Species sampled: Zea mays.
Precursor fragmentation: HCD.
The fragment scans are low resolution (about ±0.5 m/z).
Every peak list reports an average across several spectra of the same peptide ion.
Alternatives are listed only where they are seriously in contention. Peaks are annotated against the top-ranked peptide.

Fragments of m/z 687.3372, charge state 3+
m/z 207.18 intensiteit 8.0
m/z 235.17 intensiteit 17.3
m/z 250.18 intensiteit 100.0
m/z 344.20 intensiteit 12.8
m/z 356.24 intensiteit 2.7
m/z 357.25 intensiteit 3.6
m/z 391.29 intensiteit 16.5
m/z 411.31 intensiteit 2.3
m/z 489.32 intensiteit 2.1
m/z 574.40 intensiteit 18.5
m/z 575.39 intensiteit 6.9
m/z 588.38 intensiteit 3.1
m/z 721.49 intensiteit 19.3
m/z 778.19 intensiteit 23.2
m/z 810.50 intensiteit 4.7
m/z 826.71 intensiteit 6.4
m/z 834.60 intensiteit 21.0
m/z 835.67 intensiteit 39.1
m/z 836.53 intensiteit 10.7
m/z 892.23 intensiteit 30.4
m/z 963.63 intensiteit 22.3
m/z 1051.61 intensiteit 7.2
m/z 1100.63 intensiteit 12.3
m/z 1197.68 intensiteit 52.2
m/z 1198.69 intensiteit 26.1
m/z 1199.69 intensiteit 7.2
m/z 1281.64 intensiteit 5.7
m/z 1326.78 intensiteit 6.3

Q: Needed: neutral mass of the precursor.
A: Evaluating 3 × (m/z − 1.00728) gives 2058.990 Da.

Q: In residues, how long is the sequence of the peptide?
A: 17 residues in total.

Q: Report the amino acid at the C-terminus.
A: Lysine, symbol K.

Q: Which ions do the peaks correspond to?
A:
y5	574.40
y6 +F	721.49
y7 +L	834.60
y8 +E	963.63
y9 +H	1100.63
y10 +P	1197.68
y11 +E	1326.78
y13²⁺ +VE	778.19
y14²⁺ +D	835.67
y15²⁺ +L	892.23
b3 +NYL	391.29
y14-H2O²⁺	826.71
b4-NH3	489.32
b5-NH3	588.38
a2	250.18
y5 iso1	575.39
y10 iso1	1198.69

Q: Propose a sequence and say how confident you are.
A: NYLDVEEPHELFGQIEK (prob. 99%)

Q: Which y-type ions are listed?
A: y5, y6, y7, y8, y9, y10, y11, y13, y14 and y15.

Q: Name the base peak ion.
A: The signal at m/z 250.18 is annotated a2: the first 2 residues (NY), charge 1+, minus CO.